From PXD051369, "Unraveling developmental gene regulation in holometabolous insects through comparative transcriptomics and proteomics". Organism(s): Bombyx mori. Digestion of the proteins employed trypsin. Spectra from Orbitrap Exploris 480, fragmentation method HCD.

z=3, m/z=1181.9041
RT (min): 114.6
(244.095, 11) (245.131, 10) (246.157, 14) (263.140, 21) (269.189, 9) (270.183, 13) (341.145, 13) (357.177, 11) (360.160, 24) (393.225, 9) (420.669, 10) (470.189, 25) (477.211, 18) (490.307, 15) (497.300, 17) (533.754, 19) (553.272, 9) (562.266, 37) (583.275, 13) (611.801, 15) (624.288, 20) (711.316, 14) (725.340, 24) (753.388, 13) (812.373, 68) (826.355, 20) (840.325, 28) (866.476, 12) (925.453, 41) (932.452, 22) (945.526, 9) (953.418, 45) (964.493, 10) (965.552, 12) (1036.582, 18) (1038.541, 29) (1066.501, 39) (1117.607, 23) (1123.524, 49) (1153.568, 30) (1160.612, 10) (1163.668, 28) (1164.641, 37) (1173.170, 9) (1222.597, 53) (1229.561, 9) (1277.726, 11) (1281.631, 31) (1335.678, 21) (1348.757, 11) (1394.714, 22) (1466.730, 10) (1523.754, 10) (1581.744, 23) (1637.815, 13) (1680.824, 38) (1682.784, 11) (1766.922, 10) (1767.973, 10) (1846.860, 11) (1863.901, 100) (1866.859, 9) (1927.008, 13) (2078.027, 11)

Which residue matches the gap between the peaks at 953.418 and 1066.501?
The spacing comes out at 113.083. That corresponds to leucine or isoleucine (L/I), residue mass 113.084.

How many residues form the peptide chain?
Residue count: 31.

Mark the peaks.
246.16,y2
393.23,y3
624.29,y5
725.34,y6
812.37,y7
925.45,y8
1038.54,y9
1153.57,y10
1281.63,y11
1394.71,y12
1523.75,y13
1637.82,y14
1863.90,y16
932.45,y16^2
840.33,b7
420.67,b7^2
953.42,b8
477.21,b8^2
1066.50,b9
533.75,b9^2
1123.52,b10
562.27,b10^2
1222.60,b11
611.80,b11^2
1335.68,b12
1466.73,b13
1581.74,b14
1680.82,b15
1846.86,y16-17
244.10,int NE
245.13,int LM
270.18,int LGV
341.15,int PEN
357.18,int NEL
360.16,int LMD
470.19,int PENE
583.28,int PENEL

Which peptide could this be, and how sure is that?
HQEMANELLGVLMDVPENELQDLLSTC[Carbamidomethyl]AFAR (very strong)

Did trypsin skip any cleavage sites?
No missed cleavages.

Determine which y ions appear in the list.
y2, y3, y5, y6, y7, y8, y9, y10, y11, y12, y13, y14 and y16.

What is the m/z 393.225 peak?
m/z 393.225, ion y3, the last 3 residues (FAR), charge 1+.

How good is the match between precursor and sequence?
Error +1.7 ppm vs. calculated m/z 1181.9021.